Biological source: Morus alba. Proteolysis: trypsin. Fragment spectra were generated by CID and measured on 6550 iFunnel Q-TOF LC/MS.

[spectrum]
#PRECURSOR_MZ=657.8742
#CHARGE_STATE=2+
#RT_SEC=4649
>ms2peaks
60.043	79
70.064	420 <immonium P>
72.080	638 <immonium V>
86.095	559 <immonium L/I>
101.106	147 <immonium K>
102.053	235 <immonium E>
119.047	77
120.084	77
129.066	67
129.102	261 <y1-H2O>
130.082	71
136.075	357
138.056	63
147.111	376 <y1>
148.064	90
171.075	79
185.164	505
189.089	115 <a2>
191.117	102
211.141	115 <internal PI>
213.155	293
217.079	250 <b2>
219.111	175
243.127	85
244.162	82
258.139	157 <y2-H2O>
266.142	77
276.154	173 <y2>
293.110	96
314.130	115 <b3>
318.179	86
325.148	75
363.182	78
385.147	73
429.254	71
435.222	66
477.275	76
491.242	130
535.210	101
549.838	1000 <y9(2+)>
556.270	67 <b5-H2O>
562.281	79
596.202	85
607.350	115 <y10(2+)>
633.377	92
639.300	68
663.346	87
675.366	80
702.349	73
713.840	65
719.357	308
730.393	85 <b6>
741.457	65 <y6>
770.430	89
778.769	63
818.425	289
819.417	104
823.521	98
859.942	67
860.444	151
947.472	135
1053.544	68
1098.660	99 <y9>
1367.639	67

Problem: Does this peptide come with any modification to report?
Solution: Nope.

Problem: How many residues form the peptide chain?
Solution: 11 residues in total.

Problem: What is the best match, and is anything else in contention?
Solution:
1) TDPIFRPLVEK (99%)

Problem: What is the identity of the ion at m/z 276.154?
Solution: At m/z 276.154 the ion is y2, which denotes the last 2 residues (EK), charge 1+.

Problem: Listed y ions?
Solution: y1, y2, y6, y9 and y10.